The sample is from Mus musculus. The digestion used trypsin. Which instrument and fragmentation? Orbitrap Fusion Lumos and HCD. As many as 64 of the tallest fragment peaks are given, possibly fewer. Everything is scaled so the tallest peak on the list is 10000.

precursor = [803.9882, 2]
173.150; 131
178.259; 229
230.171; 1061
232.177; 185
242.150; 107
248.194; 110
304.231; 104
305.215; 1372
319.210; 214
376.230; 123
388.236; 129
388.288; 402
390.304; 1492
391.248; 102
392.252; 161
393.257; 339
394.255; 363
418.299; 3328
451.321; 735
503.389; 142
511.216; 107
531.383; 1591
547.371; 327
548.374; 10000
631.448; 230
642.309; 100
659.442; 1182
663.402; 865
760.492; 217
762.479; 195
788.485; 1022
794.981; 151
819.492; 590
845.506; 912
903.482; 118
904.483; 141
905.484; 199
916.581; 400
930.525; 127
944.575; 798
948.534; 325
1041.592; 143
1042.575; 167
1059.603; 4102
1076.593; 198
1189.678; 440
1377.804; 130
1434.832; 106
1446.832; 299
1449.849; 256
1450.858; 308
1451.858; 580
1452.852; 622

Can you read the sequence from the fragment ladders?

Precursor neutral mass is 1605.962 Da (m/z 803.9882, charge state 2+).

The y series is read from the C-terminus and starts from water plus a proton (19.018):
y1 451.321: +432.303 = K(+304.21)
y2 548.374: +97.053 = P
y3 663.402: +115.028 = D
y? 819.492: +156.090 = a gap that could be R, or G + V
y? 948.534: +129.042 = E
y? 1076.593: +128.059 = Q
y? 1189.678: +113.085 = L/I
The whole peptide (MH+) lies 417.29 above the last y ion, matching L/I with the terminal +304.21

For the b series, read from the N-terminus and start from a proton (1.007):
b1 418.299: +417.292 = L/I with the terminal +304.21
b2 531.383: +113.084 = L/I
b3 659.442: +128.059 = Q
b4 788.485: +129.043 = E
b5 845.506: +57.021 = G
b6 944.575: +99.069 = V
b7 1059.603: +115.028 = D
Between the last b ion and the whole peptide (MH+ - H2O): 529.36 = a gap that could be K(+304.21) + P

The matched peptide reads [+304.2071]-ILQEGVDPK[+304.2071] and has a calculated mass of 1605.959 Da. Note that the steps do not separate L from I.

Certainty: 99%
Labelled peaks: 242.150 is internal-LQ, 305.215 is whole tag, 390.304 is a1, 418.299 is b1, 451.321 is y1, 503.389 is a2, 531.383 is b2, 548.374 is y2, 631.448 is a3, 659.442 is b3, 663.402 is y3, 760.492 is a4, 788.485 is b4, 794.981 is precursor-H2O^2+, 819.492 is y5, 845.506 is b5, 916.581 is a6, 930.525 is y6-H2O, 944.575 is b6, 948.534 is y6, 1041.592 is b7-H2O, 1042.575 is b7-NH3, 1059.603 is b7, 1076.593 is y7, 1189.678 is y8